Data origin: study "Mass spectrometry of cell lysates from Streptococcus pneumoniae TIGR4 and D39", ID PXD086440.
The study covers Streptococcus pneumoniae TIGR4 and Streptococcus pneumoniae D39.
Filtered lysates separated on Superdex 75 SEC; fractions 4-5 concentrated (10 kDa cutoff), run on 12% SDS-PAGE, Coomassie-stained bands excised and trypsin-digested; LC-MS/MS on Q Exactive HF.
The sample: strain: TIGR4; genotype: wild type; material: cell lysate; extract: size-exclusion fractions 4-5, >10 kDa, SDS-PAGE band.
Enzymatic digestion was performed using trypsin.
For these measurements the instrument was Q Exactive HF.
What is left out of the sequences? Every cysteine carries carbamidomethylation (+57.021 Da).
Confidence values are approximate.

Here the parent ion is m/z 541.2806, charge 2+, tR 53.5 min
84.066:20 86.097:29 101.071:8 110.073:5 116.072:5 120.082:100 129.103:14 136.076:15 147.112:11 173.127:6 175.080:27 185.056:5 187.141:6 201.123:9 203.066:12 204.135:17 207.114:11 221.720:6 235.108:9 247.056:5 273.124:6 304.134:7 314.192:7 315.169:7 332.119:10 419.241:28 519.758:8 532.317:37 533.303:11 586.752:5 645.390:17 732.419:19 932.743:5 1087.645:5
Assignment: DSFSIISQGK (confidence 99%)
Formula: C47H76N12O17 | Calculated mass: 1080.5451 Da | Error: +1.4 ppm | Share of listed intensity explained: 67% | From protein: Chromosome partition protein Smc (smc, A0A0H2ZNG5) | Species: Streptococcus pneumoniae | Measured neutral mass: 1080.547 Da | Residues whose order the peaks leave open: D1-S2, I6-Q8
Fragment assignments:
y_1 147.112
y_2 204.135
y_5 532.317
y_6 645.390
y_7 732.419
b_2 203.066
y_1-H2O 129.103
y_3-NH3 315.169
y_6-H2O^2 314.192
b_2-H2O 185.056
b_3-H2O 332.119
internal SI-CO 173.127
internal SI 201.123
internal SF-CO 207.114
internal SF 235.108
imm L/I 86.097
imm Q 101.071
imm F 120.082